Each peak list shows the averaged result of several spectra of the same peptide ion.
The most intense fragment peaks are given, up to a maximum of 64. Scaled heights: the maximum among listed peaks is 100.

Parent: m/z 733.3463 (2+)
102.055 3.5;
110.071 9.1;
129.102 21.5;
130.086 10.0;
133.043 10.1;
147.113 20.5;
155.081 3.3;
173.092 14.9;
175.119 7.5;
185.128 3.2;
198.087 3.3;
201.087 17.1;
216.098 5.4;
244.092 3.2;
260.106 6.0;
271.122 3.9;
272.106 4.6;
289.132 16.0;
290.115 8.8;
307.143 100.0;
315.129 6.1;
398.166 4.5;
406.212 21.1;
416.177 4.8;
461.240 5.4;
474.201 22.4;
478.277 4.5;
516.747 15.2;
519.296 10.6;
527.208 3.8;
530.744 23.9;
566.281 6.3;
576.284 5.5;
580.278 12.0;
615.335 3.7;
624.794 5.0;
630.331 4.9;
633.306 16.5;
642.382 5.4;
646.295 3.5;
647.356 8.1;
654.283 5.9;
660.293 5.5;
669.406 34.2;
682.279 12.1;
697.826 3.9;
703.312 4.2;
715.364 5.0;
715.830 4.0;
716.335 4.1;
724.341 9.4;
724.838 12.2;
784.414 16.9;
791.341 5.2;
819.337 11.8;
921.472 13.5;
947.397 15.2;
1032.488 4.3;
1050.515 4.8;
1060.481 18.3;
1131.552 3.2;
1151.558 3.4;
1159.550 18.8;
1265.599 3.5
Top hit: AENTEHHQLVC[Carbamidomethyl]K
Conf.: 99%
Mods: carbamidomethylation on C11; Chemical formula: C60H96N20O21S; Bond coverage: 11 of 11; From protein: Magnesium-transporting ATPase, P-type 1 (mgtA, P0ABB8); Protein's organism: Escherichia coli; Order not fixed by the main ion series: none
Peaks accounted for: 147.11 = y1, 307.14 = y2, 406.21 = y3, 519.30 = y4, 647.36 = y5, 784.41 = y6, 921.47 = y7, 461.24 = y7(2+), 1050.52 = y8, 1151.56 = y9, 576.28 = y9(2+), 1265.60 = y10, 633.31 = y10(2+), 697.83 = y11(2+), 201.09 = b2, 315.13 = b3, 416.18 = b4, 682.28 = b6, 819.34 = b7, 947.40 = b8, 474.20 = b8(2+), 1060.48 = b9, 530.74 = b9(2+), 1159.55 = b10, 580.28 = b10(2+), 660.29 = b11(2+), 129.10 = y1-H2O, 130.09 = y1-NH3, 289.13 = y2-H2O, 290.12 = y2-NH3, 630.33 = y5-NH3, 624.79 = y10-NH3(2+), 398.17 = b4-H2O, 527.21 = b5-H2O, 173.09 = a2, 654.28 = a6, 791.34 = a7, 1032.49 = a9, 1131.55 = a10, 724.34 = p-H2O(2+), 724.84 = p-NH3(2+), 198.09 = internal NT-H2O, 216.10 = internal NT, 244.09 = internal EN, 260.11 = internal VC[Carbamidomethyl], 478.28 = internal HQLV, 102.06 = imm. E, 110.07 = imm. H, 133.04 = imm. C(cam)

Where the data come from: Sample species: Escherichia coli. The experiment used HCD for fragmentation.